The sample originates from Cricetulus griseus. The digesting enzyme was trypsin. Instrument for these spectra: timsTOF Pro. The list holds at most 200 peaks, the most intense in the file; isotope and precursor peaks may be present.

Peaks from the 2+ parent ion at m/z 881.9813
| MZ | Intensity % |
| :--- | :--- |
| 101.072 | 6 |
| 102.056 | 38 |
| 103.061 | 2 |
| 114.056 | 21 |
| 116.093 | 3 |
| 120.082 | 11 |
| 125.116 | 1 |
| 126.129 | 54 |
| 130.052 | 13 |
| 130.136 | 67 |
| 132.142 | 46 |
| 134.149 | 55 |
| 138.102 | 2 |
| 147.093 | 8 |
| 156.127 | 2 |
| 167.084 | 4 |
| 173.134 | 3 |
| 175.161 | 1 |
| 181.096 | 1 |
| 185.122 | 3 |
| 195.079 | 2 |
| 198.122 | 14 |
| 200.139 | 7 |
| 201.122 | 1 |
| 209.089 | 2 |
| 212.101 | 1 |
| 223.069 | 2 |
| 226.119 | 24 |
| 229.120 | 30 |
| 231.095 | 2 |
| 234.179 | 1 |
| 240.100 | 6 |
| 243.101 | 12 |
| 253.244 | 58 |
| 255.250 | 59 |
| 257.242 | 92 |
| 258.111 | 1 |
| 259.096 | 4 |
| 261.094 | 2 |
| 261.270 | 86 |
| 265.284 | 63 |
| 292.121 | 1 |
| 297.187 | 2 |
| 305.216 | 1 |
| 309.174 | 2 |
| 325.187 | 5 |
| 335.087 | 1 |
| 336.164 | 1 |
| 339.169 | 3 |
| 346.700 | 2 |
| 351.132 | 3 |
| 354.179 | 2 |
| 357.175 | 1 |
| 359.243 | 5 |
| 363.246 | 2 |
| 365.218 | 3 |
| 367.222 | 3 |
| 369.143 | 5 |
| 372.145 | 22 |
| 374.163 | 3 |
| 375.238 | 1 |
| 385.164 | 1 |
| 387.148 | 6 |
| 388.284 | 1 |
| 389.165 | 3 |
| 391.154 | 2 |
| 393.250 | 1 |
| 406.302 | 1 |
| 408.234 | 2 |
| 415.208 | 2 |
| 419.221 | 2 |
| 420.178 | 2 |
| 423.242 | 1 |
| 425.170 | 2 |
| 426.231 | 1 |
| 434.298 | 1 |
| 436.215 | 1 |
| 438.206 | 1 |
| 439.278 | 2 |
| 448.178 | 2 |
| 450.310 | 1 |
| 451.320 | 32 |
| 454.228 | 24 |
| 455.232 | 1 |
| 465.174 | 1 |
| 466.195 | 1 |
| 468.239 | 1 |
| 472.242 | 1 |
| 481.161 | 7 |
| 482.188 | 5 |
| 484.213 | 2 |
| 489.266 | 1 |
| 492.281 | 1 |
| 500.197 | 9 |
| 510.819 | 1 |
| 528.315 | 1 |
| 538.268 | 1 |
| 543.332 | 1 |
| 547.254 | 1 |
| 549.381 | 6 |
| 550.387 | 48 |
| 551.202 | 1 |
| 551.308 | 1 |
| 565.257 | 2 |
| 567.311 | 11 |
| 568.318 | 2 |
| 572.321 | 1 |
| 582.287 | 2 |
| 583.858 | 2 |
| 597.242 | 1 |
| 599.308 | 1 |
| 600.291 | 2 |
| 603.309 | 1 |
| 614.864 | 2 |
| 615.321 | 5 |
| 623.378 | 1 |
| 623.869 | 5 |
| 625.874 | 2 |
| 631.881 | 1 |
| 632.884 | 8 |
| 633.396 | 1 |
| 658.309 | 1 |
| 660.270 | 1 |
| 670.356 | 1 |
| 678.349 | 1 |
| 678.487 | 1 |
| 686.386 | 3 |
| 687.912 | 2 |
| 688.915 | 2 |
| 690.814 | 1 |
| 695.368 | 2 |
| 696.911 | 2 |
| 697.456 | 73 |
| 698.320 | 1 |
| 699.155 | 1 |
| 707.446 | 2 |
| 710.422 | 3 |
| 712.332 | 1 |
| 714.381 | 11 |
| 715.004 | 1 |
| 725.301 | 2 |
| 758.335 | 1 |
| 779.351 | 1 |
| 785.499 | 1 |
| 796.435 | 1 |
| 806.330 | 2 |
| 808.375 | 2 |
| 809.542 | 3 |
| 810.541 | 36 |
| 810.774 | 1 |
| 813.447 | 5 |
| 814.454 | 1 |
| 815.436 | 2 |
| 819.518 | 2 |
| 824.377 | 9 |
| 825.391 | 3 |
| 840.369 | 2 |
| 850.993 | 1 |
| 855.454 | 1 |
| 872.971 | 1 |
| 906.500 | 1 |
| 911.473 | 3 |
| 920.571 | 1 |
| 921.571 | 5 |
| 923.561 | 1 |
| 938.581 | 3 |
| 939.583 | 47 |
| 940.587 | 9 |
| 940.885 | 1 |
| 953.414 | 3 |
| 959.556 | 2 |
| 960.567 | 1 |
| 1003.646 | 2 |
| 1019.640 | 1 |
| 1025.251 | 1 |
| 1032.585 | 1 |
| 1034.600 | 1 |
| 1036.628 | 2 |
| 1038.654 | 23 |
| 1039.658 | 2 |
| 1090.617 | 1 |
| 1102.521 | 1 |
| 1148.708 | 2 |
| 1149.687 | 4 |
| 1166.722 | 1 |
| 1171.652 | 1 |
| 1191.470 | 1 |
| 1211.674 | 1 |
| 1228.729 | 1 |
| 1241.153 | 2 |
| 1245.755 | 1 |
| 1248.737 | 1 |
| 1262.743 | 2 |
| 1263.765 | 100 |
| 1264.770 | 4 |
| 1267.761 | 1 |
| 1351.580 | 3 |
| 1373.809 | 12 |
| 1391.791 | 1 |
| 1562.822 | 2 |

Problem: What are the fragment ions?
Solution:
* 101.072 = immonium Q
* 102.056 = immonium E
* 103.061 = immonium E+i
* 114.056 = b(1)
* 120.082 = immonium F
* 126.129 = reporter ion
* 130.136 = reporter ion
* 132.142 = reporter ion
* 134.149 = reporter ion
* 198.122 = internal QP-CO
* 201.122 = internal VE-CO
* 226.119 = internal QP
* 229.120 = internal VE
* 243.101 = b(2)
* 305.216 = tag ion
* 325.187 = internal PQV
* 339.169 = internal QVE-H2O
* 354.179 = internal QPQ
* 357.175 = internal QVE
* 369.143 = internal EEQ-H2O
* 372.145 = b(3)
* 387.148 = internal EEQ
* 434.298 = y(1)-NH3
* 451.320 = y(1)
* 454.228 = internal PQVE
* 455.232 = internal PQVE+i
* 482.188 = b(4)-H2O
* 500.197 = b(4)
* 510.819 = y(6)-H2O²⁺
* 550.387 = y(2)
* 567.311 = internal PQVEL
* 568.318 = internal PQVEL+i
* 583.858 = y(7)²⁺
* 623.378 = y(8)-H2O²⁺
* 623.869 = y(8)-NH3²⁺
* 697.456 = y(3)
* 714.381 = internal PQVELF
* 725.301 = b(6)
* 810.541 = y(4)
* 824.377 = b(7)
* 872.971 = parent-H2O²⁺
* 921.571 = y(5)-H2O
* 939.583 = y(5)
* 940.587 = y(5)+i
* 953.414 = b(8)
* 1038.654 = y(6)
* 1039.658 = y(6)+i
* 1148.708 = y(7)-H2O
* 1149.687 = y(7)-NH3
* 1166.722 = y(7)
* 1245.755 = y(8)-H2O
* 1263.765 = y(8)
* 1264.770 = y(8)+i
* 1373.809 = y(9)-H2O

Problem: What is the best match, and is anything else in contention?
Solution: [Acetyl]-AEEQPQVELFVK[TMTpro] 0.99